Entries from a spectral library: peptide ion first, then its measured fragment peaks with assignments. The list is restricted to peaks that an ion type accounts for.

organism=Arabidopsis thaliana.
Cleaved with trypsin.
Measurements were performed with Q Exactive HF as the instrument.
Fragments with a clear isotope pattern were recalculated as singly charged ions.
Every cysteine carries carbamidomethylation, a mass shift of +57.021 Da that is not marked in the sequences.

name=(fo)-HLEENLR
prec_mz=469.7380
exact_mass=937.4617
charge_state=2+
84.045 3 (imm(E-H2O))
86.097 18 (imm(L/I))
102.055 3 (imm(E))
110.072 42 (imm(H))
138.066 10 (a(1))
158.092 3 (y(1)-NH3)
166.061 100 (b(1))
175.119 16 (y(1))
251.150 21 (a(2))
261.134 5 (b(2)-H2O)
279.145 22 (b(2))
288.203 2 (y(2))
373.134 1 (int EEN)
380.192 3 (a(3))
402.245 7 (y(3))
408.189 5 (b(3))
531.288 18 (y(4))
537.232 1 (b(4))
633.267 2 (b(5)-H2O)
642.319 4 (y(5)-H2O)
643.308 1 (y(5)-NH3)
651.270 1 (b(5))
660.331 60 (y(5))
773.415 32 (y(6))
938.467 55 (p)
$$$$
Confidence: good, 85%